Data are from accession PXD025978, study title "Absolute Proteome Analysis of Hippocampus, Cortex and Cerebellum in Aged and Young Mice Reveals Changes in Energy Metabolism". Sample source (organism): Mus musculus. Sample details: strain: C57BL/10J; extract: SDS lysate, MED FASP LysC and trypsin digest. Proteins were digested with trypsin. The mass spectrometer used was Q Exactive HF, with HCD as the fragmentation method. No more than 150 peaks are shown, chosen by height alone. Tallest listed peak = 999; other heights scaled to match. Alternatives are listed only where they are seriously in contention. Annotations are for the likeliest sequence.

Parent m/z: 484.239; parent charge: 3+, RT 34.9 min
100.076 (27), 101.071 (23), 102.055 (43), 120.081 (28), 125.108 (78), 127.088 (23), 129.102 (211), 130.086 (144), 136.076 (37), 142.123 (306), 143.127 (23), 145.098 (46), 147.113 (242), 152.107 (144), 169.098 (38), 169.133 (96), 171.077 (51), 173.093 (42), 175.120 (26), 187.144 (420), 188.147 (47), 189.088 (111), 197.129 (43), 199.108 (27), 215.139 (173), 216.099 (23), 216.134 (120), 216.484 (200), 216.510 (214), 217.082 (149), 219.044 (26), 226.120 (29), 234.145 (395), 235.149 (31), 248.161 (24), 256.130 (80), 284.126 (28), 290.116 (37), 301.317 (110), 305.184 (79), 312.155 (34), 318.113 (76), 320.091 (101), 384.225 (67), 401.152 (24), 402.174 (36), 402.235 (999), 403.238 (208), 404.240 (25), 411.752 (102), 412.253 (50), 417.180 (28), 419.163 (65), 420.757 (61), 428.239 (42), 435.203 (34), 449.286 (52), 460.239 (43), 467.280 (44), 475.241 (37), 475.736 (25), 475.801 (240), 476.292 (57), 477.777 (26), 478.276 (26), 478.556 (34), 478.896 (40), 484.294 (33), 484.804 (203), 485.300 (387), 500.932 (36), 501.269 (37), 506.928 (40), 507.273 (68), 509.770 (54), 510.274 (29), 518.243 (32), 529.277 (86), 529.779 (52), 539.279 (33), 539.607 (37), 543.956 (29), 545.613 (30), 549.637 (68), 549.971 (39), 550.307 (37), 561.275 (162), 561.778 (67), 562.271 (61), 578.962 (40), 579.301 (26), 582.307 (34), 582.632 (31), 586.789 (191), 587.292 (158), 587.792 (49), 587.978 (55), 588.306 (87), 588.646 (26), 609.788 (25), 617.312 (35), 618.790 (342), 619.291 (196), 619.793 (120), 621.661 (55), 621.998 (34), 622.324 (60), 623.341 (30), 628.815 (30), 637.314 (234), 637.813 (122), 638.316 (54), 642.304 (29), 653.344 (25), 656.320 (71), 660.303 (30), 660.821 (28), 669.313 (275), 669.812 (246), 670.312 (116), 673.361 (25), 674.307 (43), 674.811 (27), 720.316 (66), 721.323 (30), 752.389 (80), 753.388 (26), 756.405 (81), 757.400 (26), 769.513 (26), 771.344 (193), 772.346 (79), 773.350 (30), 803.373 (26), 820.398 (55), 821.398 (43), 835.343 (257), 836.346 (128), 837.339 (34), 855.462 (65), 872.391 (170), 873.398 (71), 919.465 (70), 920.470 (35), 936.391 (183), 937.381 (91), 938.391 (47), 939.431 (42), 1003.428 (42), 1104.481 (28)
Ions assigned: 147.113 y1 +K, 234.145 y2 +S, 305.184 y3 +A, 402.235 y4 +P, 673.361 y6 +RD, 820.398 y7 +M[Oxidation], 919.465 y8 +V, 460.239 y8²⁺, 509.770 y9²⁺ +V, 561.275 y10²⁺ +C, 618.790 y11²⁺ +D, 669.313 y12²⁺ +T, 215.139 b2 +LT, 129.102 y1-H2O, 130.086 y1-NH3, 216.134 y2-H2O, 384.225 y4-H2O, 756.405 y7-CH4SO, 803.373 y7-NH3, 855.462 y8-CH4SO, 428.239 y8-CH4SO²⁺, 529.277 y10-CH4SO²⁺, 586.789 y11-CH4SO²⁺, 609.788 y11-H2O²⁺, 637.314 y12-CH4SO²⁺, 660.303 y12-H2O²⁺, 197.129 b2-H2O, 312.155 b3-H2O, 187.144 a2, 256.130 int. PAS, 284.126 int. DPA, 318.113 int. DCV, 320.091 int. TDC, 417.180 int. DCVV, 518.243 int. VM[Oxidation]RD, 188.147 a2+i, 235.149 y2+i, 403.238 y4+i, 404.240 y4+2i, 510.274 y9²⁺+i, 529.779 y10-CH4SO²⁺+i, 561.778 y10²⁺+i, 587.292 y11-CH4SO²⁺+i, 587.792 y11-CH4SO²⁺+2i, 619.291 y11²⁺+i, 619.793 y11²⁺+2i, 637.813 y12-CH4SO²⁺+i, 638.316 y12-CH4SO²⁺+2i, 669.812 y12²⁺+i, 670.312 y12²⁺+2i, 821.398 y7+i, 920.470 y8+i
Candidates: {"LTDCVVM[Oxidation]RDPASK": "almost certain, 99%"}
Intensity explained: 51%; From protein: Heterogeneous nuclear ribonucleoproteins A2/B1 (Hnrnpa2b1, O88569); Precursor neutral mass: 1449.695 Da